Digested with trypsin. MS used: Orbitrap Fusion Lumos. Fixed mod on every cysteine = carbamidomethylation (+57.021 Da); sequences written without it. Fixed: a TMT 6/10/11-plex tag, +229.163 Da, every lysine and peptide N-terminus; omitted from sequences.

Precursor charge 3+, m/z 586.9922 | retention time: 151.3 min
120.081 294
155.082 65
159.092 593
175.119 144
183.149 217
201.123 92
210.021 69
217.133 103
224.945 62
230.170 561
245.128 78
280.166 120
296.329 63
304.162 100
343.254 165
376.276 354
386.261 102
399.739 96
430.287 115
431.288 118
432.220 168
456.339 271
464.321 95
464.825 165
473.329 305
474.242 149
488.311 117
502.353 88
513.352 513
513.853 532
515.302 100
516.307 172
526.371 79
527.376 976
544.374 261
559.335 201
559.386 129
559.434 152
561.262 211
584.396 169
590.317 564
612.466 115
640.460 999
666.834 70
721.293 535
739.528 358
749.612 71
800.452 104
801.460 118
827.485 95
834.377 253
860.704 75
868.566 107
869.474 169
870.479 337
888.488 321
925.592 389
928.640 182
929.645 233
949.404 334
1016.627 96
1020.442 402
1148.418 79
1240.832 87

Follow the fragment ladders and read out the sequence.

Neutral mass 1757.955 Da (precursor m/z 586.9922, 3+).

Here is the y series, read from the C-terminus and starting from water plus a proton (19.018):
y1 175.119: +156.101 = R
y2 304.162: +129.043 = E
y3 432.220: +128.058 = Q
y4 561.262: +129.042 = E
y5 721.293: +160.031 = C(+57.02)
y6 834.377: +113.084 = L/I
y7 949.404: +115.027 = D
y8 1020.442: +71.038 = A
Beyond the last y ion, up to the whole peptide (MH+): 738.52 = a stretch of undetermined residues

Reading from the N-terminal end, the b series starts at a proton (1.007):
b1 343.254: +342.247 = L/I with the terminal +229.16
b2 456.339: +113.085 = L/I
b3 527.376: +71.037 = A
b4 640.460: +113.084 = L/I
b5 739.528: +99.068 = V
b 925.592: +186.064 = a gap consistent with W, or A + D, or E + G

For the matched peptide, LLAIVADLCEQER, the calculated mass is 1757.955 Da. The steps do not tell L from I, so the letters chosen there are not shown by the ladders.

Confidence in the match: confident
Peak annotations:
- y1, 175.119
- whole tag, 230.170
- y2, 304.162
- b1, 343.254
- y3, 432.220
- b2, 456.339
- b3, 527.376
- y4, 561.262
- a4, 612.466
- b4, 640.460
- y5, 721.293
- b5, 739.528
- y6, 834.377
- b7, 925.592
- y7, 949.404
- y8, 1020.442